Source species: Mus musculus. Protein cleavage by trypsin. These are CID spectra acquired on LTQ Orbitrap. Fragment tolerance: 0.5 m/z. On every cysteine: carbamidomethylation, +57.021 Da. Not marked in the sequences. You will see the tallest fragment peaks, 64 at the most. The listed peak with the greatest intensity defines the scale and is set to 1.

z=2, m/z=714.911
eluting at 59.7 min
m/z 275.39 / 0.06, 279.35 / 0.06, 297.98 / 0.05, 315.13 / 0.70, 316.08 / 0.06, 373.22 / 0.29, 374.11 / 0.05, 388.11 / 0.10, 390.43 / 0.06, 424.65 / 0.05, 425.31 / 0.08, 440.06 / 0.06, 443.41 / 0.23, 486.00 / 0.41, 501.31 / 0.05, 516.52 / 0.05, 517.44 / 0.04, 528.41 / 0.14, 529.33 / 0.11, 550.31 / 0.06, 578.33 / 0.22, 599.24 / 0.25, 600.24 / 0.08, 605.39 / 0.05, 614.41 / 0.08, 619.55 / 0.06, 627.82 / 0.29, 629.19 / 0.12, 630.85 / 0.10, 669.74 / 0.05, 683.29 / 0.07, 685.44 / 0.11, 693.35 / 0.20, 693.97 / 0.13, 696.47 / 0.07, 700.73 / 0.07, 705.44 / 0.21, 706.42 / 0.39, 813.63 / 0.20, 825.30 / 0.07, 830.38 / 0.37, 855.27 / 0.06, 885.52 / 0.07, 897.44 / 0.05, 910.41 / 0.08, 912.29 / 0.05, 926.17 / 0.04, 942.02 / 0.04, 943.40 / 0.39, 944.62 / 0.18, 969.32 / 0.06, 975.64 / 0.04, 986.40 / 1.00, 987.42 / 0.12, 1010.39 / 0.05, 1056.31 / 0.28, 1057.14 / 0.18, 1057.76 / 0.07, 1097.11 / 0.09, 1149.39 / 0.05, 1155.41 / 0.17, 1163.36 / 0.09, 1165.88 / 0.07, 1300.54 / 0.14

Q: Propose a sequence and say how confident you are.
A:
1. (carb)-MVVLLCNLKPAK (good, 90%)

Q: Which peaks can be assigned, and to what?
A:
ion	m/z
b8	986.40
y3	315.13
b4	486.00
y8	943.40
y7	830.38
y11^2	627.82
b3	373.22
y9	1056.31
b5	599.24
y4	443.41
y10^2	578.33
y9 M+1	1057.14
y10	1155.41
b8 M+1	987.42
b5 M+1	600.24
y4-H2O	425.31
b8-NH3	969.32
b7-H2O	855.27
b3 M+1	374.11
y3-NH3	297.98

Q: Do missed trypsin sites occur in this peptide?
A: No.

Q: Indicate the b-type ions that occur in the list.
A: b3, b4, b5 and b8.